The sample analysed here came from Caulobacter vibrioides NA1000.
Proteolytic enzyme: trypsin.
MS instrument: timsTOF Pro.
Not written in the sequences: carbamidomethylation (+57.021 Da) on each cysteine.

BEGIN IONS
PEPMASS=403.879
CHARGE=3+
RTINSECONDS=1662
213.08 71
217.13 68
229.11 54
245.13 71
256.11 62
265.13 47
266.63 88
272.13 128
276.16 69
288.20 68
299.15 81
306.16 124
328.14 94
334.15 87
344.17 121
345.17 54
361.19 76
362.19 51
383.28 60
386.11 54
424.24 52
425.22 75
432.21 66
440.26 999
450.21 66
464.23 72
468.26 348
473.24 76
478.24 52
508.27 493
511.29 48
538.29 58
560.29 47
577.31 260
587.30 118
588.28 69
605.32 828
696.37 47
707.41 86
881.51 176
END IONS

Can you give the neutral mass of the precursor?
Applying (m/z − 1.00728) × 3 yields 1208.615 Da.

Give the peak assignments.
361.19,y2 +WR
508.27,y3 +F
272.13,b2 +RD
468.26,b4 +PV
605.32,b5 +H
425.22,b7 2+ +PF
344.17,y2-NH3
587.30,b5-H2O
588.28,b5-NH3
440.26,a4
213.08,DP internal
245.13,PF internal
334.15,FW internal

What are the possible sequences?
RDPVHPFWR (confidence 99%)